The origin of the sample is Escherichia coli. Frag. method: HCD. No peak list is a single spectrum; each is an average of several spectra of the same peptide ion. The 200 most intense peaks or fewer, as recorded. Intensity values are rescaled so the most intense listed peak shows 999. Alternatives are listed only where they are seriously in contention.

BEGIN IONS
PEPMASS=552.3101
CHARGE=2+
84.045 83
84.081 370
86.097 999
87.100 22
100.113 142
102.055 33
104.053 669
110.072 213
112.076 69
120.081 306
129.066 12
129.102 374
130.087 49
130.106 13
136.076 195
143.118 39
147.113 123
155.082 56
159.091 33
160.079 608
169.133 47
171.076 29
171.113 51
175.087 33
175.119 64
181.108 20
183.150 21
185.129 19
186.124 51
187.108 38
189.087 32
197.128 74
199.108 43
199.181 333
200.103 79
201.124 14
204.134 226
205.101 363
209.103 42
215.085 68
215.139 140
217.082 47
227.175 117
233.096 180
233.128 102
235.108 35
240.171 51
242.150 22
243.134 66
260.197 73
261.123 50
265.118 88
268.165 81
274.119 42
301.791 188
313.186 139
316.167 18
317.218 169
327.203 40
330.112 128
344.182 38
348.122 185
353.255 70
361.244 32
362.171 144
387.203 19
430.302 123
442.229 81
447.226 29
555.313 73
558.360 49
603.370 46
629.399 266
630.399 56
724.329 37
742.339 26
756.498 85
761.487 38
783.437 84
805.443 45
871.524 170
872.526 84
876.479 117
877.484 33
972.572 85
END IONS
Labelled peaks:
y1: 147.113
y2: 204.134
y3: 317.218
y4: 430.302
y5: 558.360
y6: 629.399
y7: 756.498
y8: 871.524
y9: 972.572
b2: 233.096
b3: 348.122
y1-H2O: 129.102
y1-NH3: 130.087
y2-H2O: 186.124
y2-NH3: 187.108
b2-H2O: 215.085
b3-H2O: 330.112
a2: 205.101
int(LG-CO): 143.118
int(LG): 171.113
int(TD-CO): 189.087
int(LL-CO): 199.181
int(AQ): 200.103
int(DI[Methyl]-CO): 215.139
int(TD): 217.082
int(LL): 227.175
int(QL): 242.150
int(DI[Methyl]): 243.134
int(AQL): 313.186
int(I[Methyl]AQ): 327.203
int(TDI[Methyl]): 344.182
int(DI[Methyl]AQ): 442.229
imm(Q-NH3): 84.045
imm(K-NH3): 84.081
imm(L/I): 86.097
imm(M): 104.053
imm(L/I) 13C: 87.100
y1-H2O 13C: 130.106
y6 13C: 630.399
y8 13C: 872.526
Potential peptides:
* MTDI[Methyl]AQLLGK - 0.99
Molecular formula: C48H86N12O15S
Matched intensity: 63%
Backbone bonds with an ion: 9 of 9
Stretches of unproven order: none